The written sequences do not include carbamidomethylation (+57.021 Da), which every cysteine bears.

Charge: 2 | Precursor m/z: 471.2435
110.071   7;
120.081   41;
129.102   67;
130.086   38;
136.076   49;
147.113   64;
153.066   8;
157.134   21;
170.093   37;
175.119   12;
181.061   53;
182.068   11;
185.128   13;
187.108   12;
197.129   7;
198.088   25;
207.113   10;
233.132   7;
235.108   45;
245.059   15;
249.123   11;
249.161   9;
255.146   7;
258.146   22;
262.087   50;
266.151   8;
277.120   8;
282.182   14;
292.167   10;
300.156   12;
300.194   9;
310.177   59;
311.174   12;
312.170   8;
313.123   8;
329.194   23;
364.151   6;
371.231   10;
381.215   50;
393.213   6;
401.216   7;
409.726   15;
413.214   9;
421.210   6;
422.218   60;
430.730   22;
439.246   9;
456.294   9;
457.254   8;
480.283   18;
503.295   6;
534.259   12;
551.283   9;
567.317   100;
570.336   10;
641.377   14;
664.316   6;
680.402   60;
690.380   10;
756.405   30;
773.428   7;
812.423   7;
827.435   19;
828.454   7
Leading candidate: NM(+15.99)LSVAYK (prob. 0.99)
Mods: oxidation on M2 | Elemental formula: C41H68N10O13S | Theoretical neutral mass: 940.4688 Da | Precursor error: +3.9 ppm | Matched intensity: 53% | Bonds covered: 7 of 7 | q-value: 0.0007 | Precursor neutral mass: 940.472 Da
Fragment annotation: 129.10 y1-H2O, 130.09 y1-NH3, 136.08 imm. Y, 147.11 y1, 198.09 b2-CH4SO, 245.06 b2-NH3, 258.15 internal SVA, 262.09 b2, 282.18 internal LSV-H2O, 292.17 y2-H2O, 300.19 internal LSV, 310.18 y2, 311.17 b3-CH4SO, 371.23 internal LSVA, 381.22 y3, 421.21 internal SVAY, 439.25 p-CH4SO^2+, 480.28 y4, 567.32 y5, 680.40 y6, 827.44 y7

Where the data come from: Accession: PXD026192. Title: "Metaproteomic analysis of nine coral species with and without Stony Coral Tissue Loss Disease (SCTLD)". Experimental condition: organism: Colpophyllia natans; material: coral nubbin (tissue with skeleton). Enzyme: trypsin. Run on Orbitrap Fusion Lumos.